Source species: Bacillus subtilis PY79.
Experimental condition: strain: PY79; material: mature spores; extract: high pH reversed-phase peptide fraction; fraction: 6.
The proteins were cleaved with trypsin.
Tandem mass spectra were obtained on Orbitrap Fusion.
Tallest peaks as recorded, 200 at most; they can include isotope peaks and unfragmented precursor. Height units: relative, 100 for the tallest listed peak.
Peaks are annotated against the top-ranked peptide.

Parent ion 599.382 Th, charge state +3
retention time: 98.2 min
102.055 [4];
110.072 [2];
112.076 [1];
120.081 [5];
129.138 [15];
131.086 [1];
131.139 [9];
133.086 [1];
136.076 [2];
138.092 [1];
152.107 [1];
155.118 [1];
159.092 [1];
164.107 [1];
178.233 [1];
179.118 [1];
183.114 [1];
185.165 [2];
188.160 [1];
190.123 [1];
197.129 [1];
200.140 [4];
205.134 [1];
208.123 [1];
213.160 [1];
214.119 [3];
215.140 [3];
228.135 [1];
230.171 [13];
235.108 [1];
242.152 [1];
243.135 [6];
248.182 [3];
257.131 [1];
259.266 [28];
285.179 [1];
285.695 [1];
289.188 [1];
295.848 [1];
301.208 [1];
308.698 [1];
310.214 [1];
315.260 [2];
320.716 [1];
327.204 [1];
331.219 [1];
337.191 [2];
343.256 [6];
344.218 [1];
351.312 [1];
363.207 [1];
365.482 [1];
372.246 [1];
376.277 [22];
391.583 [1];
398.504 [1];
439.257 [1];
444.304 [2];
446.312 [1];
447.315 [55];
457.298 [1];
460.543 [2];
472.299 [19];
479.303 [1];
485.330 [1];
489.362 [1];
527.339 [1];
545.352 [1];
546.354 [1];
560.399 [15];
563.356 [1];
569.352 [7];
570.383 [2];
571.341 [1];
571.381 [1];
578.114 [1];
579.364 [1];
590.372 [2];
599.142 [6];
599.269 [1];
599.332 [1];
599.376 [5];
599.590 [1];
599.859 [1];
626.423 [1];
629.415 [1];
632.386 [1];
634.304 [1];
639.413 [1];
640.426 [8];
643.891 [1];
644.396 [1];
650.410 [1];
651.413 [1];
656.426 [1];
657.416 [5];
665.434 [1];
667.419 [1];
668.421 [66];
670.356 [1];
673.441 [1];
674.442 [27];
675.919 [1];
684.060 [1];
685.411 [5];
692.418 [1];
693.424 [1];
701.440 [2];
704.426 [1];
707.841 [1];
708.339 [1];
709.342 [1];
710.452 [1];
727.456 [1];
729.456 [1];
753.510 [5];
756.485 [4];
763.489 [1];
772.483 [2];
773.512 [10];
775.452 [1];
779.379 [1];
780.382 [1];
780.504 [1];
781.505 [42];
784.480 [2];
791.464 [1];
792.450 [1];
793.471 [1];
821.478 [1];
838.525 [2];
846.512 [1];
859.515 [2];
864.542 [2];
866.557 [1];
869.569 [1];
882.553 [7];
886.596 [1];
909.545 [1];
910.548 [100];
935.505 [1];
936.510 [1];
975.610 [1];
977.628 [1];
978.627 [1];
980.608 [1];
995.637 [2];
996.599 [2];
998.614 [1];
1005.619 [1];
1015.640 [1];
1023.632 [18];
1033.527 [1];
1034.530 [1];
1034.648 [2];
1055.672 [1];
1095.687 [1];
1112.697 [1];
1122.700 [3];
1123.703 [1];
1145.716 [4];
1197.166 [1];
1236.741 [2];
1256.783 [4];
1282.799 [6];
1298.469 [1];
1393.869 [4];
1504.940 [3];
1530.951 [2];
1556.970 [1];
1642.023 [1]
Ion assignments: {"376.277": "y1+ +K(+229.16)", "447.315": "y2+ +A", "560.399": "y3+ +I", "674.442": "y4+ +N", "773.512": "y5+ +V", "886.596": "y6+ +I", "1015.640": "y7+ +E", "343.256": "b1+ +(+229.16)-I", "472.299": "b2+ +E", "569.352": "b3+ +P", "668.421": "b4+ +V", "781.505": "b5+ +I", "910.548": "b6+ +E", "1023.632": "b7+ +I", "1122.700": "b8+ +V", "1236.741": "b9+ +N", "657.416": "y4-NH3+", "756.485": "y5-NH3+", "869.569": "y6-NH3+", "998.614": "y7-NH3+", "650.410": "b4-H2O+", "763.489": "b5-H2O+", "1005.619": "b7-H2O+", "315.260": "a1+", "444.304": "a2+", "640.426": "a4+", "753.510": "a5+", "882.553": "a6+", "995.637": "a7+", "185.165": "internal VI-CO", "197.129": "internal PV", "200.140": "internal NI-CO", "213.160": "internal VI", "214.119": "internal VN", "215.140": "internal IE-CO", "228.135": "internal NI", "243.135": "internal IE", "310.214": "internal PVI", "327.204": "internal IVN", "439.257": "internal EPVI", "651.413": "internal PVIEIV", "102.055": "immonium E", "230.171": "whole tag", "129.138": "tag reporter", "131.139": "tag reporter", "1123.703": "b8+ 13C"}
Candidate sequences: {"(+229.16)-IEPVIEIVNIAK(+229.16)": 0.99}
Matched intensity: 75%; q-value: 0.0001; From protein: Peptidase T (pepT, P55179); Location: 328-339; Protein's organism: Bacillus subtilis; Measured neutral mass: 1795.124 Da